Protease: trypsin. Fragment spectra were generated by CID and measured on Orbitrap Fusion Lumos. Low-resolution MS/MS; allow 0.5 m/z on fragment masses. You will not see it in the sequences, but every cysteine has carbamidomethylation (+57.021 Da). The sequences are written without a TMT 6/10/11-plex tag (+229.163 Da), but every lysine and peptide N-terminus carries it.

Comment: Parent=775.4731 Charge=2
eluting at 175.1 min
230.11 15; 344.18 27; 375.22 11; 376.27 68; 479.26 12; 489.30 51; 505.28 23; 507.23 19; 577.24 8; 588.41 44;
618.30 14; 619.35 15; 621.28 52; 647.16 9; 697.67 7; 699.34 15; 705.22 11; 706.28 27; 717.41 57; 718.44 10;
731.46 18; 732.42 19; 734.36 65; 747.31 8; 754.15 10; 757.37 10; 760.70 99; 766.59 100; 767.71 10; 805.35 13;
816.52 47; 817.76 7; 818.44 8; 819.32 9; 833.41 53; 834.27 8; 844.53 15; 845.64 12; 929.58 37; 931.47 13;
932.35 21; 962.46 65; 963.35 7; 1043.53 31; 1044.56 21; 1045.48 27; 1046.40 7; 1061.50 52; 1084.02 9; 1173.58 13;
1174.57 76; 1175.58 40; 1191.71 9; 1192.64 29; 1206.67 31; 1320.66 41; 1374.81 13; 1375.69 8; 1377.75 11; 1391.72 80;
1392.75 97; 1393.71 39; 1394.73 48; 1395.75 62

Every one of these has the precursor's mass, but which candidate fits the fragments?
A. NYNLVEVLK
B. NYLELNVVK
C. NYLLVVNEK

A, which is NYNLVEVLK. The counts of b and y ions that match are 16 for A, 6 for B and 12 for C.

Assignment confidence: confident
What each peak is:
- 766.59: precursor-H2O^2
- 1174.57: b8
- 376.27: y1
- 734.36: b4
- 962.46: b6
- 717.41: y4
- 833.41: b5
- 621.28: b3
- 1061.50: b7
- 489.30: y2
- 816.52: y5
- 588.41: y3
- 1175.58: b8 13C
- 929.58: y6
- 1206.67: y8
- 1043.53: y7
- 344.18: b1
- 1044.56: y7 13C
- 507.23: b2
- 699.34: y4-H2O
- 479.26: a2
- 718.44: y4 13C
- 834.27: b5 13C
- 963.35: b6 13C